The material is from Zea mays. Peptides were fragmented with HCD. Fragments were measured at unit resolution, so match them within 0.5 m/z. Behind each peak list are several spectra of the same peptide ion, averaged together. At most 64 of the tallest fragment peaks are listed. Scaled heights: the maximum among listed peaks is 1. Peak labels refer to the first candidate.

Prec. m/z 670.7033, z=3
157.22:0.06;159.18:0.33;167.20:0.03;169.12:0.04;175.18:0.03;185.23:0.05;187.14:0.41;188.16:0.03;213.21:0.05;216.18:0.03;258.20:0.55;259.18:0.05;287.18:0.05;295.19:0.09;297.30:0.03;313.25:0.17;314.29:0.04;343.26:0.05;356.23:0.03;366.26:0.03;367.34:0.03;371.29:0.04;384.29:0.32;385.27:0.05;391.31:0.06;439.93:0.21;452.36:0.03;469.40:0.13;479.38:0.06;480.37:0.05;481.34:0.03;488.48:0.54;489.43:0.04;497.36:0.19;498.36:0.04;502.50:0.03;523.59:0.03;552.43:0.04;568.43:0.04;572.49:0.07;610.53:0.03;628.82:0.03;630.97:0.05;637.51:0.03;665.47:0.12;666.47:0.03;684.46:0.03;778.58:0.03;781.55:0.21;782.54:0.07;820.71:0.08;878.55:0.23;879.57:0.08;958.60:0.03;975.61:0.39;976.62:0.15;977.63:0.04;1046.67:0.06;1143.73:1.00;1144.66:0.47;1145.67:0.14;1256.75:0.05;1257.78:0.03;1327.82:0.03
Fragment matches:
mz,ion
175.18,y1 +R
684.46,y6
781.55,y7 +P
391.31,y7++
878.55,y8 +P
439.93,y8++
975.61,y9 +P
488.48,y9++
1046.67,y10 +A
1143.73,y11 +P
572.49,y11++
1256.75,y12 +L
1327.82,y13 +A
820.71,y16++ +PSQ
187.14,b2 +SV
258.20,b3 +A
371.29,b4 +L
157.22,y1-H2O
958.60,y9-NH3
169.12,b2-H2O
665.47,b7-H2O
159.18,a2
782.54,y7 isotope
879.57,y8 isotope
976.62,y9 isotope
1144.66,y11 isotope
1257.78,y12 isotope
Proposed peptide: SVALPSQALPAPPPGHMAIR
Confidence: secure
PTMs: none; Backbone bonds with an ion: 12 of 19; Order taken from the database: S1-V2, P5-Q7, G15-I19